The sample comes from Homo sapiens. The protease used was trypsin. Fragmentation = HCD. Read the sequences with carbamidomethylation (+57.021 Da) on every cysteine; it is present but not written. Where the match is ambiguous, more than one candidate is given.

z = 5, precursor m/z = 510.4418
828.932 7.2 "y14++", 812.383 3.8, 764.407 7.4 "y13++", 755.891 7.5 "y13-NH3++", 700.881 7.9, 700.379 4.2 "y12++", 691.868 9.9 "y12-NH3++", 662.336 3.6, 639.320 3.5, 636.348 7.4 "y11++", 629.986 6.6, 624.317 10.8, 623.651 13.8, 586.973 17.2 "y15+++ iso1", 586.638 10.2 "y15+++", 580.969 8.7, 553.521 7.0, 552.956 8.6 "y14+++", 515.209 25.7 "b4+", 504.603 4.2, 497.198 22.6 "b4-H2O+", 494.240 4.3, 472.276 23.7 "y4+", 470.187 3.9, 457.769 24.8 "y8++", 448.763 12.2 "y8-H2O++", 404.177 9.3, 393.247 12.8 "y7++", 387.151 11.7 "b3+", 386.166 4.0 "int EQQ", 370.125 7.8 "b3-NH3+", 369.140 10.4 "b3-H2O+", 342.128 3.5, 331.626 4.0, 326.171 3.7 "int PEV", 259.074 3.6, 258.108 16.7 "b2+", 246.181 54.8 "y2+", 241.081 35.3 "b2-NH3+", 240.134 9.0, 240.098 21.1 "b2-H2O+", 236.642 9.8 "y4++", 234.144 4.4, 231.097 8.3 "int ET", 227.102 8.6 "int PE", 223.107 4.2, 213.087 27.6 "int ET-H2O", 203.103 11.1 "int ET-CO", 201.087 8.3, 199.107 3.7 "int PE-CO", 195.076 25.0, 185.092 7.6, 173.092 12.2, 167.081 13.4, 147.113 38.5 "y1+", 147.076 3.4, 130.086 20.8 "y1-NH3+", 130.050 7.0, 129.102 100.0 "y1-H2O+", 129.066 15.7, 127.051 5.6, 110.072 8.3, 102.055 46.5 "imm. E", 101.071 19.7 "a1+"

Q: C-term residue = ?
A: Lysine, i.e. K.

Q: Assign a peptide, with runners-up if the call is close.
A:
1) QEEQM[+15.9949]ETEQQNKDEGKKPEVK, firm

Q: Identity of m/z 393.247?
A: m/z 393.247 is assigned as y7++, that is, the last 7 residues (GKKPEVK), charge 2+.

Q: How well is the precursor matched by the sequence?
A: The expected m/z is 510.4425, making the error -1.3 ppm.

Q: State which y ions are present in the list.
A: y1, y2, y4, y7, y8, y11, y12, y13, y14 and y15.